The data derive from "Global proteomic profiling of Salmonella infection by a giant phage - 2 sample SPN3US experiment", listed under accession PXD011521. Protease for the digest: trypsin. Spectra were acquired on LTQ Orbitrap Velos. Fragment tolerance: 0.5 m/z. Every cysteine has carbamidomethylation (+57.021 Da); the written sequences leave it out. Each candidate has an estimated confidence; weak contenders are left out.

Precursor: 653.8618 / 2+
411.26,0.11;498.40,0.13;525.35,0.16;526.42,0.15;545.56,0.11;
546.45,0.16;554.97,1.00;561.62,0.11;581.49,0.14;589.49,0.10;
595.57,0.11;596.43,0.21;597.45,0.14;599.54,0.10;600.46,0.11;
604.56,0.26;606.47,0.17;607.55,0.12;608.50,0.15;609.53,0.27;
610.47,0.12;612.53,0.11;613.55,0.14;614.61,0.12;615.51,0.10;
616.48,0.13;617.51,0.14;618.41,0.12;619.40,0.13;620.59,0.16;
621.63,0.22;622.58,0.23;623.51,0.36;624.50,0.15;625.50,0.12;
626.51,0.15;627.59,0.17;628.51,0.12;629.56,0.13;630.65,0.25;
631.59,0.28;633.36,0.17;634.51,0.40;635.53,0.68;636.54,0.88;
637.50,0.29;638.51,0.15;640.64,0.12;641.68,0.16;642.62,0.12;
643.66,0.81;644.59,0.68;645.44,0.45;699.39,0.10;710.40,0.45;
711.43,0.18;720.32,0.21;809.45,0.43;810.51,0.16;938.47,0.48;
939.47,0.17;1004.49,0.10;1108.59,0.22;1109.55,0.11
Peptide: VVGLEVNANHVR
Confidence: 0.99
Formula: C56H95N19O17; Matched intensity: 26%; Backbone bonds with an ion: 8 of 11; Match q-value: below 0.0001
Assigned peaks: 411.26 (y3), 498.40 (b5), 525.35 (y4), 554.97 (y10^2+), 596.43 (y5), 604.56 (y11^2+), 710.40 (y6), 809.45 (y7), 810.51 (y7 iso1), 938.47 (y8), 939.47 (y8 iso1), 1108.59 (y10), 1109.55 (y10 iso1)